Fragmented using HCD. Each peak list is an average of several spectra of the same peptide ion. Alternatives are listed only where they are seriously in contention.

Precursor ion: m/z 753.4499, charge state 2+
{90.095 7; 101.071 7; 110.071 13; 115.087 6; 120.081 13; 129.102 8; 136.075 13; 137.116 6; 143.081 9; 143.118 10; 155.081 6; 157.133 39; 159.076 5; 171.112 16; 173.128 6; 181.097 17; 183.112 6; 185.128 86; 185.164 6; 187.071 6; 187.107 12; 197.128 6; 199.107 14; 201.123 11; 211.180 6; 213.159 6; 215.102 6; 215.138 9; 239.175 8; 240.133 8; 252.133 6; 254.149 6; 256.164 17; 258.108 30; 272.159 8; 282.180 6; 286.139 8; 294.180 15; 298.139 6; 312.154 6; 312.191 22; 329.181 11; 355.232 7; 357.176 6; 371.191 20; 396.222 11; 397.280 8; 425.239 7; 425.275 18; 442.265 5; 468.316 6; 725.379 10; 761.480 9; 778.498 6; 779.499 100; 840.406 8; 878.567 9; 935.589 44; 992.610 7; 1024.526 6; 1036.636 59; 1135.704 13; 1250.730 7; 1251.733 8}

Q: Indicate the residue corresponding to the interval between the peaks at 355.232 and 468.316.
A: With a residue mass of 113.084, leucine or isoleucine (L/I) matches the gap of 113.084.

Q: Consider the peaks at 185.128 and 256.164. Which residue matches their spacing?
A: The peaks are 71.036 apart, matching alanine (A) with residue mass 71.037.

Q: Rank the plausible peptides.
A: LAADVTGVPTLLVAR[+10.0083], confident, 99%

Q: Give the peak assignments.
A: 115.09 [int(AA-CO)], 143.08 [int(AA)], 143.12 [int(VA-CO)], 157.13 [a2], 159.08 [int(TG)], 171.11 [int(VA)], 173.13 [int(VT-CO)], 181.10 [int(PT-H2O)], 183.11 [int(VT-H2O)], 185.13 [b2], 185.16 [int(LV-CO)], 187.07 [int(AD)], 187.11 [int(DV-CO)], 197.13 [int(VP)], 199.11 [int(PT)], 201.12 [int(VT)], 213.16 [int(LV)], 215.10 [int(DV)], 215.14 [int(TL)], 254.15 [int(GVP)], 256.16 [b3], 258.11 [int(AAD)], 286.14 [int(ADV)], 294.18 [int(PTL-H2O)], 312.19 [int(PTL)], 355.23 [y3], 357.18 [int(AADV)], 371.19 [b4], 397.28 [int(LLVA)], 425.28 [int(PTLL)], 468.32 [y4], 779.50 [y7], 878.57 [y8], 935.59 [y9], 1036.64 [y10], 1135.70 [y11], 1250.73 [b13], 1251.73 [b13 13C]

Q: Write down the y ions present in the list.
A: y3, y4, y7, y8, y9, y10 and y11.

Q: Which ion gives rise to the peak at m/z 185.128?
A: The peak at m/z 185.128 is the ion b2, which here means the first 2 residues (LA), charge 1+.